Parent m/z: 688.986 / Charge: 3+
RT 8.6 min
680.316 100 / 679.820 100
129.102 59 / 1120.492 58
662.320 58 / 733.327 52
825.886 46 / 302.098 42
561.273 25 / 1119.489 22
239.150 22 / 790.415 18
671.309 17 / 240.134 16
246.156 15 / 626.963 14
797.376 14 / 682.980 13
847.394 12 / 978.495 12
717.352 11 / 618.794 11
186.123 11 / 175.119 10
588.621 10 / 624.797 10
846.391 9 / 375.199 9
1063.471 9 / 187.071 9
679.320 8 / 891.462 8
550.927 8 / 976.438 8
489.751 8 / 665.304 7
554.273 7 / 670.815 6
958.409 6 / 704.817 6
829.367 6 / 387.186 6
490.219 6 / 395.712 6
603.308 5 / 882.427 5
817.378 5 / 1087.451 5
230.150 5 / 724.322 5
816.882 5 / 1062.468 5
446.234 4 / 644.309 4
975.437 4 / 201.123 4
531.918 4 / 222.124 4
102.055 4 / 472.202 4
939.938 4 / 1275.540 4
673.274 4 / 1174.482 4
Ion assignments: 175.119 is y1; 561.273 is y6; 662.320 is y7; 790.415 is y8; 395.712 is y8(2+); 891.462 is y9; 446.234 is y9(2+); 978.495 is y10; 489.751 is y10(2+); 554.273 is y11(2+); 618.794 is y12(2+); 704.817 is y14(2+); 733.327 is y15(2+); 797.376 is y16(2+); 825.886 is y17(2+); 882.427 is y18(2+); 588.621 is y18(3+); 939.938 is y19(2+); 626.963 is y19(3+); 665.304 is y20(3+); 187.071 is b2; 302.098 is b3; 472.202 is b5; 829.367 is b9; 958.409 is b10; 1087.451 is b11; 1174.482 is b12; 1275.540 is b13; 644.309 is y7-H2O; 724.322 is y15-H2O(2+); 816.882 is y17-H2O(2+); 817.378 is y17-NH3(2+); 682.980 is precursor-H2O(3+); 186.123 is int. GK; 230.150 is int. TK; 102.055 is Imm-E
Leading candidate: ADDLGKGGN[+0.9840]EESTKTGNAGSR
Est. probability: 0.98
Close rivals: none found
Modified residues: deamidation on N9
Formula: C80H133N27O37
Intensity explained: 46%
Bonds covered: 15 of 20
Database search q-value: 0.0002
Source protein: Superoxide dismutase [Cu-Zn] (SOD1, P00441)
Organism: Homo sapiens
Precursor neutral mass: 2063.936 Da
Order not fixed by the main ion series: G8-N9, G16-S20

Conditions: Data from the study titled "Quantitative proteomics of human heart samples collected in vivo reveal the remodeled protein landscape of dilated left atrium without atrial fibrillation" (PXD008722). Species sampled: Homo sapiens. Sample conditions: material: right atrium biopsy; clinical group: mitral valve regurgitation; fraction: 5. Proteins were subjected to digestion with trypsin. Spectra were acquired by HCD fragmentation; the instrument was Q Exactive.